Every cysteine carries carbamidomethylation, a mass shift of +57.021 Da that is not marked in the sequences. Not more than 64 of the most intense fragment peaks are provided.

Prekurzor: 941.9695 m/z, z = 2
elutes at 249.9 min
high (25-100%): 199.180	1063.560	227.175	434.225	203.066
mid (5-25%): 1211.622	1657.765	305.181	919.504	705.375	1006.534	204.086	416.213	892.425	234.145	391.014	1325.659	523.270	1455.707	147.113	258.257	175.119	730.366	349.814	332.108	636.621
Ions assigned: 147.11: y1+, 199.18: a2+, 203.07: int(SD), 227.18: b2+, 234.15: y2+, 305.18: y3+, 332.11: int(SDE), 416.21: y4-H2O+, 434.23: y4+, 705.38: y7+, 919.50: y9+, 1006.53: y10+, 1063.56: y11+, 1325.66: y13+
Candidate: LISDEDFGSTLTAVEASK (very strong, 99%)
Bond coverage: 10 of 17 | Neutral mass: 1881.924 Da

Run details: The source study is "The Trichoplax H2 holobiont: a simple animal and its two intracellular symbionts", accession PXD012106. Biological source: Trichoplax sp. H2. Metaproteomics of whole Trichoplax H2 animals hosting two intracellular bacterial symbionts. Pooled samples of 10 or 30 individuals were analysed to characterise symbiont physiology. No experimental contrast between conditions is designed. Digestion was done with trypsin. Which instrument and fragmentation? Q Exactive and HCD.